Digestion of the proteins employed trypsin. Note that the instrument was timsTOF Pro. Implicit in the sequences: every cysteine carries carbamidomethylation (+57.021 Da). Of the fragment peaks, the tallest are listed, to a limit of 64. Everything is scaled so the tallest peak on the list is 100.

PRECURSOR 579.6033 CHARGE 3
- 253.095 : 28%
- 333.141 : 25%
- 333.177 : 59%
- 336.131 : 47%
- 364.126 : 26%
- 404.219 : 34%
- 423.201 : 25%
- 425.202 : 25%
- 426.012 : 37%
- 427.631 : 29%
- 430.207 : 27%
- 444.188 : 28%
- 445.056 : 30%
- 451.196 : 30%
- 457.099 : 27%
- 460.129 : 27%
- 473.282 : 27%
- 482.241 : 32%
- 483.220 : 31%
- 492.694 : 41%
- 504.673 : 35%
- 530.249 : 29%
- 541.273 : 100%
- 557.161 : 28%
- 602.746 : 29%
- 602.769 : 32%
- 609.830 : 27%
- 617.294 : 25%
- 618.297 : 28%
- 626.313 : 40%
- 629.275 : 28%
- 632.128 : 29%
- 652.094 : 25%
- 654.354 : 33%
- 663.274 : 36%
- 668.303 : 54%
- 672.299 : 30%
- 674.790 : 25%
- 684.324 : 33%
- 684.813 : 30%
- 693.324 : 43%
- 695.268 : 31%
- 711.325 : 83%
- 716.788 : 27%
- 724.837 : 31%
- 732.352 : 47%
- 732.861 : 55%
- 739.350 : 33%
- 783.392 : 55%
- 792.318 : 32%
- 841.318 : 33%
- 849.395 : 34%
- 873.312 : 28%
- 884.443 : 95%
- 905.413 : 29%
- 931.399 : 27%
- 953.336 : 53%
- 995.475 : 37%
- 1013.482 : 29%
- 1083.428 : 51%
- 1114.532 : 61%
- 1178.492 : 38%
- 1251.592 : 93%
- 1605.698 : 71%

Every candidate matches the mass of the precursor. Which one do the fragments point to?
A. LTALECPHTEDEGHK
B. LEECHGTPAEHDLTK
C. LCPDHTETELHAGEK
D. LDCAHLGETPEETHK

Pick C, LCPDHTETELHAGEK. Ion matches (b and y): 0 for A, 0 for B, 12 for C and 0 for D.

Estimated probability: 0.99
Ion assignments:
333.177: y(3)
404.219: y(4)
541.273: y(5)
617.294: y(11)-H2O(2+)
626.313: y(11)(2+)
654.354: y(6)
732.352: y(13)(2+)
783.392: y(7)
884.443: y(8)
995.475: y(9)-H2O
1013.482: y(9)
1083.428: b(9)
1114.532: y(10)
1178.492: b(10)-H2O
1251.592: y(11)
1605.698: y(14)-H2O